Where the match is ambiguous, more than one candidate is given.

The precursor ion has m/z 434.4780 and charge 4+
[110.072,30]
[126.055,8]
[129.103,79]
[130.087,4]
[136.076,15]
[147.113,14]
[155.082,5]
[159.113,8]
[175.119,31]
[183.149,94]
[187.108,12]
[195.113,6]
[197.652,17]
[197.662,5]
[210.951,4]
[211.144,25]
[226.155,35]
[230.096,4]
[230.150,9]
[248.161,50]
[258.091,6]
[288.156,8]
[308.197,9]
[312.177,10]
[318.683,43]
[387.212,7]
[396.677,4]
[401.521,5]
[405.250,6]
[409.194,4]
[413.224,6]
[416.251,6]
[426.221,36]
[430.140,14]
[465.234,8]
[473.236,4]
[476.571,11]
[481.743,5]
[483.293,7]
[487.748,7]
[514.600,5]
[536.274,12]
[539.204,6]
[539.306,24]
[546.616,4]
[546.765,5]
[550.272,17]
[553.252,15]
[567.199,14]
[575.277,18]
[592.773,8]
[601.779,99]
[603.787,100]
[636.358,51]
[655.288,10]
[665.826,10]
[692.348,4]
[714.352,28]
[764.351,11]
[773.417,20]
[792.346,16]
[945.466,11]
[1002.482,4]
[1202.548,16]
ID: PPLPKPC(cam)GDHPLNHR, 0.99
Theoretical neutral mass: 1733.8784 Da; Precursor mass error: +2.6 ppm; Intensity explained: 61%; Cleavages seen: 13 of 14; Taxon: Homo sapiens; Measured neutral mass: 1733.883 Da; Order not shown by the fragments: G8-D9
Assigned peaks: 110.072 [immonium H]; 175.119 [y1]; 183.149 [int. PL-CO]; 195.113 [b2]; 211.144 [int. PL]; 226.155 [int. PK]; 230.096 [int. PC(cam)-CO]; 258.091 [int. PC(cam)]; 308.197 [b3]; 312.177 [y2]; 318.683 [y5^2+]; 387.212 [y6^2+]; 401.521 [y10^3+]; 405.250 [b4]; 409.194 [y3-NH3]; 426.221 [y3]; 430.140 [int. PC(cam)GD]; 473.236 [y8^2+]; 476.571 [y12^3+]; 481.743 [b9^2+]; 539.306 [y4]; 546.616 [y14^3+]; 550.272 [b10^2+]; 553.252 [y9^2+]; 567.199 [int. PC(cam)GDH]; 592.773 [y10-H2O^2+]; 601.779 [y10^2+]; 636.358 [y5]; 655.288 [int. PKPC(cam)GD]; 665.826 [y11^2+]; 714.352 [y12^2+]; 773.417 [y6]; 945.466 [y8]; 1202.548 [y10]

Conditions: Species: Homo sapiens. The sample: strain: HEK293; material: cells; fraction: 04. Acquired with HCD fragmentation.